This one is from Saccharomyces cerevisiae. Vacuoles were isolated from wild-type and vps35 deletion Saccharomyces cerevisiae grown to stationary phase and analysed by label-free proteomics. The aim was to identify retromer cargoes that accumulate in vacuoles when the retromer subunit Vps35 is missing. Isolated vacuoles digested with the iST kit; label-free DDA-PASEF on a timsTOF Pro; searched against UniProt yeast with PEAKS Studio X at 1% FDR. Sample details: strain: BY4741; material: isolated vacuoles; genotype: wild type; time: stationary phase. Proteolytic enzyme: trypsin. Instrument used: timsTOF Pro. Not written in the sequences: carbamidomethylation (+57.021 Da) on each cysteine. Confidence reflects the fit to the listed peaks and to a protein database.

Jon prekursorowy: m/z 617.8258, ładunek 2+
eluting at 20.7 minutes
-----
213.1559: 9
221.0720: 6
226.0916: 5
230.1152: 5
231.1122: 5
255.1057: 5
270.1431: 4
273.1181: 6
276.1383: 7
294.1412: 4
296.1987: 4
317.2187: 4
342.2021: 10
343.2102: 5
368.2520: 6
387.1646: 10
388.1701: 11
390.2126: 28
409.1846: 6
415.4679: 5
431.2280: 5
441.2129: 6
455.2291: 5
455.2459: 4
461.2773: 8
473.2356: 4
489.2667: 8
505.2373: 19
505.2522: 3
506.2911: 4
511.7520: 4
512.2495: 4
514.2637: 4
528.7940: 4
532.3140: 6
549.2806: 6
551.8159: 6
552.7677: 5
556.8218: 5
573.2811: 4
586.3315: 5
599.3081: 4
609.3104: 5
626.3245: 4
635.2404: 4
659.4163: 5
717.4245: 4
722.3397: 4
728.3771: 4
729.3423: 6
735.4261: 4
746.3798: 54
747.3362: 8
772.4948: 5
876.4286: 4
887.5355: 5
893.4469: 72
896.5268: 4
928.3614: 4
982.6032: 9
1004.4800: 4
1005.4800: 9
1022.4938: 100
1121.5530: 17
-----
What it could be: {"LVEFQLDGWK": 0.99}
PTMs: none
Error: -1.9 ppm
Explained intensity: 62%
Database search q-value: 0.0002
Interpreted peaks: 1022.4938 (y8), 893.4469 (y7), 746.3798 (y6), 390.2126 (y3), 505.2373 (y4), 1121.5530 (y9), 342.2021 (b3), 1005.4800 (y8-NH3), 213.1559 (b2), 461.2773 (a4), 489.2667 (b4), 729.3423 (y6-NH3), 552.7677 (y9-NH3++), 609.3104 (precursor-NH3++), 728.3771 (y6-H2O), 512.2495 (y8++ isotope), 1004.4800 (y8-H2O), 511.7520 (y8++), 876.4286 (y7-NH3), 599.3081 (b5-H2O)